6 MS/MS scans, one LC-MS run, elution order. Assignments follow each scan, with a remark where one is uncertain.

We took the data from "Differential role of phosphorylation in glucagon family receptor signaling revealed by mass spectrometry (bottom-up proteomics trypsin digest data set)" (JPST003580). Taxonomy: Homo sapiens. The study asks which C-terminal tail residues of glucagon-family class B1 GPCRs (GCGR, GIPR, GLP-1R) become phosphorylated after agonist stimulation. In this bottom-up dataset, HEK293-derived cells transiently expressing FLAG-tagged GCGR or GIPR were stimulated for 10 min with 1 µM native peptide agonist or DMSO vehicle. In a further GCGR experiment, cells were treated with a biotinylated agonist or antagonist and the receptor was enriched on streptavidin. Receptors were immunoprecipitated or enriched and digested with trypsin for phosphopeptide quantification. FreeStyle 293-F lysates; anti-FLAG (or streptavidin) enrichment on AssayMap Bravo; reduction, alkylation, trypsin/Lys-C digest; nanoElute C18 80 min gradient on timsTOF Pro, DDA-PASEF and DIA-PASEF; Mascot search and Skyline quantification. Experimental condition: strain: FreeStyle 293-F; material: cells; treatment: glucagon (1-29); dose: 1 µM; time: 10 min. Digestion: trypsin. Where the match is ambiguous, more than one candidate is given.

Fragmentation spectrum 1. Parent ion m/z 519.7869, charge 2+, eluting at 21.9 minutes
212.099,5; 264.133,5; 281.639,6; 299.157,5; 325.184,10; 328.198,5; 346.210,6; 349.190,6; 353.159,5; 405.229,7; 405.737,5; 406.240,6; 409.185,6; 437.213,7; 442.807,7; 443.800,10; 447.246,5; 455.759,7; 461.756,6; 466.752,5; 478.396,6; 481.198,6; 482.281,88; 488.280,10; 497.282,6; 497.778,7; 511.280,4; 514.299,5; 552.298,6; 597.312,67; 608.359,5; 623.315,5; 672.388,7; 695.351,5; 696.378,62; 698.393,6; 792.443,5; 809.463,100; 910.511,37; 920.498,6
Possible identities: {"(+57.02)-ATLVDHGIR": 0.85}
Interpreted peaks: 809.46 -> y7, 482.28 -> y4, 597.31 -> y5, 696.38 -> y6, 910.51 -> y8, 325.18 -> b3-H2O, 455.76 -> y8 2+, 405.23 -> y7 2+, 409.19 -> internal VDHG, 328.20 -> y3-NH3, 299.16 -> y5 2+, 792.44 -> y7-NH3, 447.25 -> y8-NH3 2+, 511.28 -> parent-NH3 2+

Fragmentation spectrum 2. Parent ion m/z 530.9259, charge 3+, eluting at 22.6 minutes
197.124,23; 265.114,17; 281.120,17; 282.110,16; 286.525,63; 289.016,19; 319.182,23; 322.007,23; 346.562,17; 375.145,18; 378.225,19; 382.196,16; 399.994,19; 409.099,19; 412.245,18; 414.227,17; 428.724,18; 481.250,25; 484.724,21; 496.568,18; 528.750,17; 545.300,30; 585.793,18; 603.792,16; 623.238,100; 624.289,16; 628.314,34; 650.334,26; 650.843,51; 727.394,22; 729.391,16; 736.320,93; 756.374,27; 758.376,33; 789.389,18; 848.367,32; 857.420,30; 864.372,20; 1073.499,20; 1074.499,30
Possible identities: {"(+57.02)-KGTHFVQLC(+57.02)C(+57.02)QR": 0.60}
Interpreted peaks: 623.24 -> y4, 736.32 -> y5, 628.31 -> b5, 481.25 -> b4, 727.39 -> b6, 864.37 -> y6, 624.29 -> y9 2+

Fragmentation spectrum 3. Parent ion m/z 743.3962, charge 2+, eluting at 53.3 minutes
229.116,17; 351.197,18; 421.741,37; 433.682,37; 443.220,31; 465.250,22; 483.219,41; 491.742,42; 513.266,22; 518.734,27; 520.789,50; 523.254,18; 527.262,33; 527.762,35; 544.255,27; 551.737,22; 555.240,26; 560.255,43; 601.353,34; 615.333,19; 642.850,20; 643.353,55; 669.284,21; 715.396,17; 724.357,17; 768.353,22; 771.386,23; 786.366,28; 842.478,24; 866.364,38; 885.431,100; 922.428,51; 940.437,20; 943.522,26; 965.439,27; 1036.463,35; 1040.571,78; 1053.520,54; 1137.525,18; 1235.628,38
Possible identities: {"VELSDVQNPAISIT": 0.90}
Interpreted peaks: 885.43 -> b8, 1053.52 -> b10, 1235.63 -> b12-H2O, 601.35 -> y6, 965.44 -> b9-NH3, 544.26 -> b5, 771.39 -> b7, 715.40 -> y7, 229.12 -> b2

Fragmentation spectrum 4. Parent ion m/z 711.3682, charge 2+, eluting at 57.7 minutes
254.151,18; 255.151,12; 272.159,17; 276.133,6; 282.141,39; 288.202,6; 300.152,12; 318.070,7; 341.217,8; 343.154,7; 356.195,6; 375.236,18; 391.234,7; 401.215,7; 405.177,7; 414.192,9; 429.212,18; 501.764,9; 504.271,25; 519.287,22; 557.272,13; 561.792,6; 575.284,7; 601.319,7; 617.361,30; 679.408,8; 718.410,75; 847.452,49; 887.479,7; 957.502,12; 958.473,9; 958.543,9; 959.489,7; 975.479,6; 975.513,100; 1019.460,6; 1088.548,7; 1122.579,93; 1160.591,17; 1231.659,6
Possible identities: {"E(+57.02)LFQETLESLR": 0.40, "(+57.02)-ELFQETLESLR": 0.20}
The doubt is over which residue is modified.
Interpreted peaks (top candidate): 975.51 -> y8, 1122.58 -> y9, 718.41 -> y6, 847.45 -> y7, 282.14 -> b2-H2O, 617.36 -> y5, 504.27 -> y4, 429.21 -> b3-H2O, 375.24 -> y3, 272.16 -> a2, 557.27 -> b4-H2O, 300.15 -> b2, 957.50 -> y8-H2O, 958.47 -> y8-NH3, 575.28 -> b4, 405.18 -> internal FQE, 561.79 -> y9 2+, 288.20 -> y2, 276.13 -> internal FQ

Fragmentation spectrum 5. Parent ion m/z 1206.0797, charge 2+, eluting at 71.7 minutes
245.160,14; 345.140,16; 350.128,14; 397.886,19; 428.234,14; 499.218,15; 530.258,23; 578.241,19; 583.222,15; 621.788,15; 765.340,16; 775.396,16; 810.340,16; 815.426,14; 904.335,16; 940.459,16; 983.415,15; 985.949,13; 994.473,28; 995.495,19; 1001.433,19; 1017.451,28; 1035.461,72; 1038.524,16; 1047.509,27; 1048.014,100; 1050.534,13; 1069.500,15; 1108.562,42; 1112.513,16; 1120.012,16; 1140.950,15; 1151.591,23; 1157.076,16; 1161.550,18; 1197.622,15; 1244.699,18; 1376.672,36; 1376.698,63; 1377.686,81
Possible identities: {"DSIDFSQEIPEPLQLDFFDR": 0.35}
Interpreted peaks: 1035.46 -> b9, 1376.67 -> y11, 1017.45 -> b9-H2O, 578.24 -> b5, 940.46 -> y7

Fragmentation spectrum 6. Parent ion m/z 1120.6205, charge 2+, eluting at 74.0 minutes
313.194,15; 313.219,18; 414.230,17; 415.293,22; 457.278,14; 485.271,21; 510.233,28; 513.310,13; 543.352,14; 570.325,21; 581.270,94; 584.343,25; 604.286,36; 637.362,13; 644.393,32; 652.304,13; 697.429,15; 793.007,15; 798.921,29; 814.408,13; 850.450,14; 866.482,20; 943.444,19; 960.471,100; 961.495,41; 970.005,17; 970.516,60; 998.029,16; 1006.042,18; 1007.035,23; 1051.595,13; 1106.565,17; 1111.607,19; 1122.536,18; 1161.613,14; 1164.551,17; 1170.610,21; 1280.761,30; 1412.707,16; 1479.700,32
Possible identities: {"AGLITNFNEPINQIATQIAVL": 0.90}
Interpreted peaks: 960.47 -> b9, 644.39 -> y6, 1280.76 -> y12, 415.29 -> y4, 1170.61 -> b11, 570.33 -> b6, 1111.61 -> parent-H2O 2+, 943.44 -> b9-NH3, 1412.71 -> b13, 697.43 -> y7-H2O, 543.35 -> y5, 814.41 -> b8-NH3, 637.36 -> internal PINQIA